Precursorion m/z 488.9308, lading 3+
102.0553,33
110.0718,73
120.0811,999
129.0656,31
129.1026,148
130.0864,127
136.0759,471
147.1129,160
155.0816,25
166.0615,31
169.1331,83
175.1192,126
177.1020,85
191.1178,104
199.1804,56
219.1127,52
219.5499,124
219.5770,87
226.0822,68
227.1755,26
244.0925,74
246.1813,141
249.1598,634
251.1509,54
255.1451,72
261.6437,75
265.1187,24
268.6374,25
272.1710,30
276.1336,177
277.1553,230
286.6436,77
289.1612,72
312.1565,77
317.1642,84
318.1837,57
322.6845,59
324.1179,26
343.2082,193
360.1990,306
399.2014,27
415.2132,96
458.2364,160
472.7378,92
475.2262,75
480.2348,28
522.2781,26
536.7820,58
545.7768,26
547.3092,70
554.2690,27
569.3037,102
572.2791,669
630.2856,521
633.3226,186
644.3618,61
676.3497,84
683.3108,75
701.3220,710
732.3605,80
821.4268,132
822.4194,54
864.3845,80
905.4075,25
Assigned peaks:
147.1129: y1 +K
246.1813: y2 +V
547.3092: y5 +ATE
644.3618: y6 +P
322.6845: y6²⁺
676.3497: y12²⁺
251.1509: b2 +LH
318.1837: b5²⁺ +RLD
821.4268: b7 +EG
129.1026: y1-H2O
130.0864: y1-NH3
536.7820: b10-H2O²⁺
102.0553: Imm-E
110.0718: Imm-H
Peptide candidates:
  LHRLDEGPATEVK: 0.90
Formula: C63H105N19O21
Monoisotopic mass: 1463.7732 Da
Precursor error: -1.8 ppm
Bonds covered: 7 of 12
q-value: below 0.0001
Protein: Pyruvate dehydrogenase E1 component subunit alpha (Pdha1, Q7KVX1)
Neutral mass: 1463.771 Da
Order taken from the database: R3-D5, E6-G7, A9-E11
Probably co-isolated: LYEPDAGGR, 2+, precursor 489.24. Ions: y1 175.1192, b2 277.1553, y3 289.1612, y4 360.1990, y5 475.2262, y6 572.2791, y7 701.3220, y8 864.3845

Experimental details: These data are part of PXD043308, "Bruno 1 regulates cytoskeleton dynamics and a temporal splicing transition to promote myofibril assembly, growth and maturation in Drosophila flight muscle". The sample comes from Drosophila melanogaster. Recorded for this sample: material: flight muscle. The proteins were cleaved with trypsin. MS/MS on Q Exactive HF, fragmentation by HCD.